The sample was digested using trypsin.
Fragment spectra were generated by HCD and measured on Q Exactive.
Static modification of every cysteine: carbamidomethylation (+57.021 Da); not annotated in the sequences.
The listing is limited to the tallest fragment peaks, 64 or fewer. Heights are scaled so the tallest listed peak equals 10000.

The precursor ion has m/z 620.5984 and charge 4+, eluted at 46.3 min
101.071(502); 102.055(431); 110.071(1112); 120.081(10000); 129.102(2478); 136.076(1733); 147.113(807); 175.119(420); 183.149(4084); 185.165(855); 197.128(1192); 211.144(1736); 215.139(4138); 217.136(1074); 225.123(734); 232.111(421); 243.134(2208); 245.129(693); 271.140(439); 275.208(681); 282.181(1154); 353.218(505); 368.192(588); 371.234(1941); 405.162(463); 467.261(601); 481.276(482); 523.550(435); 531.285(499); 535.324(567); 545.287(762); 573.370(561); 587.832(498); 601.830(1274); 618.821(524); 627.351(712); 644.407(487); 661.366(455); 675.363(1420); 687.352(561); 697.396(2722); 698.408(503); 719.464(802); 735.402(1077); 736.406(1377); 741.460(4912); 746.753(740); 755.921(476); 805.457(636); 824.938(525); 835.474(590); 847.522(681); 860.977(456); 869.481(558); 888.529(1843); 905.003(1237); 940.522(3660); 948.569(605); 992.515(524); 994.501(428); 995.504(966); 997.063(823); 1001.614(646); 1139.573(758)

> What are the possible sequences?
ELFPIAAQVDKEHLFPAAQVKK [0.99]

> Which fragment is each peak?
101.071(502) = immonium Q; 102.055(431) = a1+; 110.071(1112) = immonium H; 120.081(10000) = immonium F; 129.102(2478) = y1-H2O+; 136.076(1733) = none; 147.113(807) = y1+; 175.119(420) = none; 183.149(4084) = PI-CO internal; 185.165(855) = none; 197.128(1192) = none; 211.144(1736) = PI internal; 215.139(4138) = a2+; 217.136(1074) = none; 225.123(734) = b2-H2O+; 232.111(421) = none; 243.134(2208) = b2+; 245.129(693) = FP internal; 271.140(439) = AAQ internal; 275.208(681) = y2+; 282.181(1154) = PIA internal; 353.218(505) = PIAA internal; 368.192(588) = PAAQ internal; 371.234(1941) = y7++; 405.162(463) = none; 467.261(601) = PAAQV internal; 481.276(482) = PIAAQ internal; 523.550(435) = none; 531.285(499) = b14+++; 535.324(567) = none; 545.287(762) = none; 573.370(561) = y5+; 587.832(498) = none; 601.830(1274) = none; 618.821(524) = none; 627.351(712) = y17+++; 644.407(487) = y6+; 661.366(455) = none; 675.363(1420) = none; 687.352(561) = none; 697.396(2722) = y19+++; 698.408(503) = y12++; 719.464(802) = none; 735.402(1077) = none; 736.406(1377) = none; 741.460(4912) = y7+; 746.753(740) = none; 755.921(476) = y13++; 805.457(636) = y14++; 824.938(525) = none; 835.474(590) = none; 847.522(681) = none; 860.977(456) = y15-NH3++; 869.481(558) = y15++; 888.529(1843) = y8+; 905.003(1237) = y16++; 940.522(3660) = y17++; 948.569(605) = none; 992.515(524) = none; 994.501(428) = none; 995.504(966) = none; 997.063(823) = y18++; 1001.614(646) = y9+; 1139.573(758) = none

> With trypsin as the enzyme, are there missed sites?
2 missed: after K11 and K21.

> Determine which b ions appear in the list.
b2 and b14.

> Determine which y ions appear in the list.
y1, y2, y5, y6, y7, y8, y9, y12, y13, y14, y15, y16, y17, y18 and y19.